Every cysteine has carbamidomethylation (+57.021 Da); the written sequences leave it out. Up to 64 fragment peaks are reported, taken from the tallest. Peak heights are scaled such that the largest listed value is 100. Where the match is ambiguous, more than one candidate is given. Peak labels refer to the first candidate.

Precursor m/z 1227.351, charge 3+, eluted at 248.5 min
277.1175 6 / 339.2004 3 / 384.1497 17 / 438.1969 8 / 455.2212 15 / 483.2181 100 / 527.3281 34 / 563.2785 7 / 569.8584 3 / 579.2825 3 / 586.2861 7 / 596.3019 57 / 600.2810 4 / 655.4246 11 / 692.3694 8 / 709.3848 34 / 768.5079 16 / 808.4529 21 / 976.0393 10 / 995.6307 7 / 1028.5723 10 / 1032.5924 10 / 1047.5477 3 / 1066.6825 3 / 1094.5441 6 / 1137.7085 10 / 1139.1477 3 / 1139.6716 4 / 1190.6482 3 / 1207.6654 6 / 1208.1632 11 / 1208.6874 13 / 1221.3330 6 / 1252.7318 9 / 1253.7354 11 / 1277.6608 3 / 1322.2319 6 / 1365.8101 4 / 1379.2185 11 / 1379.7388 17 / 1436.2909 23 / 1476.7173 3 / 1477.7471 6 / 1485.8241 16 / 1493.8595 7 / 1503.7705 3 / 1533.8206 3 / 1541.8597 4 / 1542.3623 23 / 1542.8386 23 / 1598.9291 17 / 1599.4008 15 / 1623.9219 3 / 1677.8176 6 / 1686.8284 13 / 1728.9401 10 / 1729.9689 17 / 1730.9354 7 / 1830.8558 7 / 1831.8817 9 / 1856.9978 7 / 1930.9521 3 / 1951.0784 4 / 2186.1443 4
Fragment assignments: no assignments
Possible peptides: not identified
Neutral mass: 3679.031 Da

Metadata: Cell pellets lysed in SDT buffer with bead beating and heating; FASP tryptic digestion; nanoLC on 50 cm PepMap C18 column, 260 min gradient, Q Exactive Plus Orbitrap; 13C/12C of peptides by Calis-p. Sample conditions: organism: cyanobacterial consortium (Candidatus Phormidium alkaliphilum with heterotrophic bacteria); material: cell pellet; treatment: 13C-bicarbonate (2% 13C); setting: stirred photobioreactor, 16:8 h light:dark. Digestion: trypsin. For these spectra the fragmentation method was HCD.